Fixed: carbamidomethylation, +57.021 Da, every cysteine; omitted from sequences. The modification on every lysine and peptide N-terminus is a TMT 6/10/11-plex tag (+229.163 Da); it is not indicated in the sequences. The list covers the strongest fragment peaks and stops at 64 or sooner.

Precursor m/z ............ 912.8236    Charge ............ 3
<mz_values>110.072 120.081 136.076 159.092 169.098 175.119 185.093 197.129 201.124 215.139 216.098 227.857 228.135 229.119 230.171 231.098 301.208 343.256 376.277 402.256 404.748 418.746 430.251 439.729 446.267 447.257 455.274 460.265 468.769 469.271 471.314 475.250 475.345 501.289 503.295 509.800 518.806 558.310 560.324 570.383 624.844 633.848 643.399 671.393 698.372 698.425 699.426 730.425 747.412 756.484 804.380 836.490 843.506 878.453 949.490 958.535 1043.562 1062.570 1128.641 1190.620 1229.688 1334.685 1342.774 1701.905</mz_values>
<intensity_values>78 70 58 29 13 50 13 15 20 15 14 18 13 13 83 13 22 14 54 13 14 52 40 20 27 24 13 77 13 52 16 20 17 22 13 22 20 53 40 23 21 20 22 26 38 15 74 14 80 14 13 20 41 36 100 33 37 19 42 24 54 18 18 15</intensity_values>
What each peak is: y1 +K 376.28, y2 +V 475.35, y5 +AD[-18.0106]L 756.48, y8 +GDD 1043.56, y9 +F 1190.62, b5 747.41, b6 +M 878.45, b7 +A 949.49, b8 +I 1062.57, b12 1334.69, int ASG 216.10, int GGI 228.14, imm F 120.08, intact tag 230.17
Sequence: STLTDMAIASGGIVFGDDAD[-18.0106]LVK
Est. probability: 35%
Measured neutral mass: 2735.449 Da

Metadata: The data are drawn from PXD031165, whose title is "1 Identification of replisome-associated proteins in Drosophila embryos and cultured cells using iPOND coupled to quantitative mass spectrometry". The sample was prepared from Drosophila melanogaster. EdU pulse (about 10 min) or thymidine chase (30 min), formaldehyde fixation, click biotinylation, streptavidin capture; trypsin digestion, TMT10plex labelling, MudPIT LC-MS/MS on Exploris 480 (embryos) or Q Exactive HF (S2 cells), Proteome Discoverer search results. Sample conditions: extract: iPOND streptavidin pull-down of EdU-labelled nascent chromatin; multiplexed conditions: EdU pulse and thymidine chase replicates. The digestion used trypsin. Fragmentation mode: HCD.